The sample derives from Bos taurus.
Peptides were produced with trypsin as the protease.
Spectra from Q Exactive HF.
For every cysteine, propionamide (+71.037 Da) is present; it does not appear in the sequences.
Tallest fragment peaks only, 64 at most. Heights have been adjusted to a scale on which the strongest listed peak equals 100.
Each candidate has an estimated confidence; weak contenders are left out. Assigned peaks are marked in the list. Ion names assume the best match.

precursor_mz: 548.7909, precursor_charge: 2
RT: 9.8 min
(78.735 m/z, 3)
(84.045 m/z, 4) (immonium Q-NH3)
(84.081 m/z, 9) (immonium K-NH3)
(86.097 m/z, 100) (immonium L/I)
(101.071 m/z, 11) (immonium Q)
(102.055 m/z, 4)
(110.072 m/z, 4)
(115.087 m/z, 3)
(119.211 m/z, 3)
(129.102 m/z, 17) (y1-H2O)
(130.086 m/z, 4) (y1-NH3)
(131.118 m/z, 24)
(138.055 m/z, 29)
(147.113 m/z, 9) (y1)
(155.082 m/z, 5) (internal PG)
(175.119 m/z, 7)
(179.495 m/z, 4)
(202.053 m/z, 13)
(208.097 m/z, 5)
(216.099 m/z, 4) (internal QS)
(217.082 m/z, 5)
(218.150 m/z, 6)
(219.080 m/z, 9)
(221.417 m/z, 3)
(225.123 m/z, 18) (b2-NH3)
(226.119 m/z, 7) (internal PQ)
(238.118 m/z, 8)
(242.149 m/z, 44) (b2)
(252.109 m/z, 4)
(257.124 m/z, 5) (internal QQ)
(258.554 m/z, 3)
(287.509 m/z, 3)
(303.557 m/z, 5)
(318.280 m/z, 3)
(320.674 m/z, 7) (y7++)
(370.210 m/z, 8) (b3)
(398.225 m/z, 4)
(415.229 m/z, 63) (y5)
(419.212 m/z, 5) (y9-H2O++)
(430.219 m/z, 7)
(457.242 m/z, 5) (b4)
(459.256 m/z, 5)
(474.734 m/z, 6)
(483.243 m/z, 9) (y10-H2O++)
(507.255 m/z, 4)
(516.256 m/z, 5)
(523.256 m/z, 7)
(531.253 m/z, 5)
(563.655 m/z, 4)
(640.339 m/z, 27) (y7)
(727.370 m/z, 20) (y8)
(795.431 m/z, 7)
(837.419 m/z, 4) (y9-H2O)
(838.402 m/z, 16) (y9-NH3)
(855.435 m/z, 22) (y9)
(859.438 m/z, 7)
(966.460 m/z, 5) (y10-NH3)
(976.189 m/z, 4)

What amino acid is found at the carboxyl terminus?
It is lysine (K).

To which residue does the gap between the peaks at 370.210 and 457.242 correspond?
The peaks are 87.032 apart, matching serine (S) with residue mass 87.032.

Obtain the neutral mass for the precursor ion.
That works out to 1095.567 Da: (m/z − 1.00728) × 2.

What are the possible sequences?
IQQSPQPGGGK (0.99)